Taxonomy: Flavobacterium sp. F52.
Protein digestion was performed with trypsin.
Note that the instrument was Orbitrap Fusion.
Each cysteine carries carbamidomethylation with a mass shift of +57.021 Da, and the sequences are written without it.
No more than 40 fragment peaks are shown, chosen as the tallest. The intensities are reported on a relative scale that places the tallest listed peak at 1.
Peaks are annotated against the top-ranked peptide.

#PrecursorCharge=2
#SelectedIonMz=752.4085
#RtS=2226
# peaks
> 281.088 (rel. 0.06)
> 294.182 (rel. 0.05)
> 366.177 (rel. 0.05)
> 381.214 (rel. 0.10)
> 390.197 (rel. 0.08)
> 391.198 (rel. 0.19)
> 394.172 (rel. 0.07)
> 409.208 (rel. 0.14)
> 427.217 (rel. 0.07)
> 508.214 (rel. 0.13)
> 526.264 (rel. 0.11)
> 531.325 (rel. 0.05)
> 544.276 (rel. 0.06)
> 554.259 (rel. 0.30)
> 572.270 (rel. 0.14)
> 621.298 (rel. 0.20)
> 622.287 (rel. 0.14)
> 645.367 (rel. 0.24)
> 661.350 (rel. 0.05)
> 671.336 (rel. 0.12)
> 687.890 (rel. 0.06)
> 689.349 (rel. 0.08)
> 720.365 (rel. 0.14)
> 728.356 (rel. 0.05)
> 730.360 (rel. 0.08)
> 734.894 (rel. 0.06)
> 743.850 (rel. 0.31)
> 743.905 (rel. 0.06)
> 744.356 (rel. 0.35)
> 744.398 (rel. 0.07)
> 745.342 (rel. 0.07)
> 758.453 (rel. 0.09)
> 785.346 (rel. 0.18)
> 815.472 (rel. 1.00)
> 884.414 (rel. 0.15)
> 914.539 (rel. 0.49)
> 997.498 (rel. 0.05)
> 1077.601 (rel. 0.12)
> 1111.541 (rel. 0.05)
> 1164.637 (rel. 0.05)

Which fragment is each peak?
531.325 -> y5, 645.367 -> y6 +N, 758.453 -> y7 +I, 815.472 -> y8 +G, 914.539 -> y9 +V, 1077.601 -> y10 +Y, 1164.637 -> y11 +S, 687.890 -> y13²⁺ +PL, 427.217 -> b4, 689.349 -> b6 +YV, 409.208 -> b4-H2O, 572.270 -> b5-H2O, 671.336 -> b6-H2O, 728.356 -> b7-H2O, 661.350 -> a6

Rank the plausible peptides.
{"EPLSYVGINSVGLR": "99%"}

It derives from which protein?
Acyl-ACP--UDP-N-acetylglucosamine O-acyltransferase (EJB19_12650, A0AA94EXU5, Flavobacterium columnare), residues 183 to 196; the same sequence is also encoded elsewhere (other genes: 3).